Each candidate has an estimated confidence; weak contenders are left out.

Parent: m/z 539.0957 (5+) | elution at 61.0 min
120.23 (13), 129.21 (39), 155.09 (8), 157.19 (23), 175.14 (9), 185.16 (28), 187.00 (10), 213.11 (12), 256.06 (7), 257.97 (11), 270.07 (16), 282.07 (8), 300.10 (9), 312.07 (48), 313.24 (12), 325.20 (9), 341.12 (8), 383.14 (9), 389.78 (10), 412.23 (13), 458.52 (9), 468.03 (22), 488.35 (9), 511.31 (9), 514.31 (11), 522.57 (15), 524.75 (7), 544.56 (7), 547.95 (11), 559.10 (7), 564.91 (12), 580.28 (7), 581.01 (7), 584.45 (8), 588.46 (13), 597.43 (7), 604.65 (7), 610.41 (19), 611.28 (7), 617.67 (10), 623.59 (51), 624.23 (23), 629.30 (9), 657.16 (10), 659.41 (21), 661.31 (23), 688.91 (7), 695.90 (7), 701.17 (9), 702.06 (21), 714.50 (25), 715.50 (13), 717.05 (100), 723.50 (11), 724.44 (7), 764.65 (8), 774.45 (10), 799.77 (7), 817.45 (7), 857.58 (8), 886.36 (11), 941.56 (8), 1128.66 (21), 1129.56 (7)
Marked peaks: 175.14 y(1), 312.07 y(2), 514.31 y(4), 661.31 y(5), 774.45 y(6), 1128.66 y(10), 564.91 y(10)(2+), 764.65 y(14)(2+), 857.58 y(16)(2+), 886.36 y(17)(2+), 623.59 y(18)(3+), 657.16 y(19)(3+), 610.41 b(6), 723.50 b(7), 325.20 b(3)-18, 120.23 Imm-F, 611.28 b(6)+i, 1129.56 y(10)+i
Interpretation: VKDVPALTPGDAASLKPGTVLFSDHR (high, 99%)
PTMs: none
Molecular formula: C120H195N33O37
Theoretical neutral mass: 2690.4392 Da
Matched intensity: 31%
Backbone bonds with an ion: 12 of 25
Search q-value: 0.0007

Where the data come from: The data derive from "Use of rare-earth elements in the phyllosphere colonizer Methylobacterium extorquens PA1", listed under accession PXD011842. Sample species: Methylorubrum extorquens PA1. Sample details: strain: PA1; material: bacterial cells. Digested with trypsin. Run on Orbitrap Fusion, fragmented with HCD. The fragment scans are low resolution (about ±0.5 m/z).